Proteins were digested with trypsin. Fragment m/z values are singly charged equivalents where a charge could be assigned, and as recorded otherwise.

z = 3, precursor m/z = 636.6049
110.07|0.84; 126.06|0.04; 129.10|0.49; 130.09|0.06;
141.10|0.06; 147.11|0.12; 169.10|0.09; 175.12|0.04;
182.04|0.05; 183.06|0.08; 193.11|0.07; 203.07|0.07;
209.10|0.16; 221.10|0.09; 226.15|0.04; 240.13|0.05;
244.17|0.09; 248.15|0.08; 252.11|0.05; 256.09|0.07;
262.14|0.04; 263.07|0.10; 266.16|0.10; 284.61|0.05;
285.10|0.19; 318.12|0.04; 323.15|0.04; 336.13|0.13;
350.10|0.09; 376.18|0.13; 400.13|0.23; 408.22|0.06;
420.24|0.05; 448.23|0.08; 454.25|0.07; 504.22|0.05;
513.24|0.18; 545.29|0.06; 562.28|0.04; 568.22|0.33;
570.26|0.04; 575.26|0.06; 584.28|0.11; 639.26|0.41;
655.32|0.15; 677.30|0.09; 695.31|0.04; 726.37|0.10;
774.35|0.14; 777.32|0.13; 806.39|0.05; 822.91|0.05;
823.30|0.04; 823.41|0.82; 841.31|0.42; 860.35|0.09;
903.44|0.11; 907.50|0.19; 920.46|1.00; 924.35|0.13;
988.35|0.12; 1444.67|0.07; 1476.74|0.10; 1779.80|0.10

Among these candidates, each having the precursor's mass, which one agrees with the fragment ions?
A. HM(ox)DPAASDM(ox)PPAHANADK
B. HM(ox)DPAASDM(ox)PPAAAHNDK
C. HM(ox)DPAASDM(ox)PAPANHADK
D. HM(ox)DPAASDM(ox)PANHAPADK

Option B: HM(ox)DPAASDM(ox)PPAAAHNDK. How many b and y ions does each candidate match? 12 for A, 15 for B, 13 for C and 11 for D.

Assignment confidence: high
Ions assigned:
110.07,imm H
129.10,y(1)-H2O
130.09,y(1)-NH3
141.10,int PA-CO
147.11,y(1)
169.10,int PA
203.07,int SD
209.10,int AH
221.10,b(2)-CH4SO
240.13,int PAA
252.11,int HN
262.14,y(2)
263.07,int M(ox)D
284.61,b(5)++
285.10,b(2)
323.15,int AHN
336.13,b(3)-CH4SO
350.10,int SDM(ox)
376.18,y(3)
400.13,b(3)
408.22,int PPAAA
448.23,int PAAAH
504.22,b(5)-CH4SO
513.24,y(4)
562.28,int PAAAHN
568.22,b(5)
575.26,b(6)-CH4SO
584.28,y(5)
639.26,b(6)
655.32,y(6)
777.32,b(8)-CH4SO
823.30,b(8)-H2O
823.41,y(8)
841.31,b(8)
903.44,y(9)-NH3
920.46,y(9)
924.35,b(9)-CH4SO
988.35,b(9)